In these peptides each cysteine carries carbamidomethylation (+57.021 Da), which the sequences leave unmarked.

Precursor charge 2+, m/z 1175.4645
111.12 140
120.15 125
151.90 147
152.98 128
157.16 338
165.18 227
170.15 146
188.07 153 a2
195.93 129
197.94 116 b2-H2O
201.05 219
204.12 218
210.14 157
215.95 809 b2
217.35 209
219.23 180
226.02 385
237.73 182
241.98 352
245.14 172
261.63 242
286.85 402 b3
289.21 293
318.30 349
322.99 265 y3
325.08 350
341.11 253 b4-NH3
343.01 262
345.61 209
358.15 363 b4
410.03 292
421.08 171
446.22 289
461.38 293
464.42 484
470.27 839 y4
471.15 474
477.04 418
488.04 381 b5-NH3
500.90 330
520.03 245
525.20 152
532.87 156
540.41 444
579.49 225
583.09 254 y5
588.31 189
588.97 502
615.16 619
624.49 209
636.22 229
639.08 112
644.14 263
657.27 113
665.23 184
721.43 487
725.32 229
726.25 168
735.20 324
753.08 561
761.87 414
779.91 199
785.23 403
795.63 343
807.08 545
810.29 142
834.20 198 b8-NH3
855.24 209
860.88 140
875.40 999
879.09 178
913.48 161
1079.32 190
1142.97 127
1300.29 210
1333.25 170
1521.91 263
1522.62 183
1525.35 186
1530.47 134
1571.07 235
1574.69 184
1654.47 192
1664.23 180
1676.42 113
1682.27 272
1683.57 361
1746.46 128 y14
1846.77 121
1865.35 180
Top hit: NTAAM(+15.99)VCSLENRDECLM(+15.99)CGS
Estimated probability: 90%
Modified residues: oxidation on M5 and oxidation on M17
Formula: C88H148N28O37S5
Theoretical neutral mass: 2348.9164 Da
Cleavages seen: 7 of 19
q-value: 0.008
Measured neutral mass: 2348.914 Da
Order not shown by the fragments: N1-T2, M5-V6, C7-C15, C18-S20

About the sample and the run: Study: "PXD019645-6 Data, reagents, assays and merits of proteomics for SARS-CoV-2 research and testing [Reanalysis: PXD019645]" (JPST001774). Digested with trypsin. Measured on Orbitrap Fusion Lumos. The fragment scans are low resolution (about ±0.5 m/z).